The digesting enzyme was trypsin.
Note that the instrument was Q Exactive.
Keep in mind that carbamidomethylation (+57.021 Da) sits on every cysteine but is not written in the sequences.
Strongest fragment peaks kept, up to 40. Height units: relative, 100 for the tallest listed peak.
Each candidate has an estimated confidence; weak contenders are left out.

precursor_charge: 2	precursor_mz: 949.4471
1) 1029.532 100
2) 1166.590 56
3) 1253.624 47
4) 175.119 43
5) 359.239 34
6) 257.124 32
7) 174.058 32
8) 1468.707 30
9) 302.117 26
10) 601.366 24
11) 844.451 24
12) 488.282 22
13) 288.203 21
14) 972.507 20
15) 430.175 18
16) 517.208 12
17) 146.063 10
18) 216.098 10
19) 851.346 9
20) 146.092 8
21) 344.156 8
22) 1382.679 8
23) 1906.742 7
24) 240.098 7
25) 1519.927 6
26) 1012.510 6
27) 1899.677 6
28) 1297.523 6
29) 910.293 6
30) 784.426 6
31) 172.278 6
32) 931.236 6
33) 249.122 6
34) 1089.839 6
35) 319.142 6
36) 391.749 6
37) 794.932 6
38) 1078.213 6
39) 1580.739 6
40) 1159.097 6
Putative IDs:
- [Acetyl]-MQQSQSHGQNEIEALR | almost certain, 99%
Elemental formula: C76H124N26O29S
Monoisotopic mass: 1896.8748 Da
Matched intensity: 84%
Bonds covered: 14 of 15
Identified fragments: y9 = 1029.532, y10 = 1166.590, y11 = 1253.624, y1 = 175.119, y3 = 359.239, internal QQ = 257.124, b1 = 174.058, y13 = 1468.707, b2 = 302.117, y5 = 601.366, y7 = 844.451, y4 = 488.282, y2 = 288.203, y8 = 972.507, b3 = 430.175, b4 = 517.208, a1 = 146.063, internal QS = 216.098, b7-18 = 851.346, internal QQS = 344.156, y9-17 = 1012.510, b11 = 1297.523